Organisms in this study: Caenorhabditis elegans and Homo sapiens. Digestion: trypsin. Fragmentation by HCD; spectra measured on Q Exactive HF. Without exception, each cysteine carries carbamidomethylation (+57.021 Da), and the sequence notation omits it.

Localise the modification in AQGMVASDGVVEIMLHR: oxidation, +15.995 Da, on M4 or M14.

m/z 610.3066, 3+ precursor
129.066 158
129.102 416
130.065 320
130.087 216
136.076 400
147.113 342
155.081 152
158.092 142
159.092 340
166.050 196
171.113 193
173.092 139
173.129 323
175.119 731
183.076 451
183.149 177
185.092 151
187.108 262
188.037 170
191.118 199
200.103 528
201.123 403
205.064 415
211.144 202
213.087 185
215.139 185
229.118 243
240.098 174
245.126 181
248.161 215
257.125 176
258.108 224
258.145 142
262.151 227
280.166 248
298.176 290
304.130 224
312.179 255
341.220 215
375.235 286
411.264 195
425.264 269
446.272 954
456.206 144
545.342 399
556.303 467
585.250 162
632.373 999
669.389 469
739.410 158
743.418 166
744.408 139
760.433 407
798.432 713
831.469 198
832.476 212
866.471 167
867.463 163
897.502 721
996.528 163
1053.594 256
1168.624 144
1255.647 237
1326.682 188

The modification is on M4: AQGM[+15.9949]VASDGVVEIMLHR. y5 at 669.389, y6 at 798.432 and y7 at 897.502 can be explained by M4 but not by M14.

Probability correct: 99%
Explained peaks: 158.092 -> y1-NH3; 175.119 -> y1; 183.076 -> b2-NH3; 200.103 -> b2; 240.098 -> b3-NH3; 257.125 -> b3; 258.145 -> internal VAS; 312.179 -> y2; 425.264 -> y3; 556.303 -> y4; 669.389 -> y5; 798.432 -> y6; 897.502 -> y7; 1053.594 -> y9; 1168.624 -> y10; 1255.647 -> y11; 1326.682 -> y12
Likely co-fragmented peptide: IPSLPTEQEAQSVALSR/3 at m/z 609.33, with 211.144 -> b2; 262.151 -> y2; 298.176 -> b3; 375.235 -> y3; 411.264 -> b4; 446.272 -> y4; 545.342 -> y5; 632.373 -> y6; 760.433 -> y7; 831.469 -> y8; 866.471 -> b8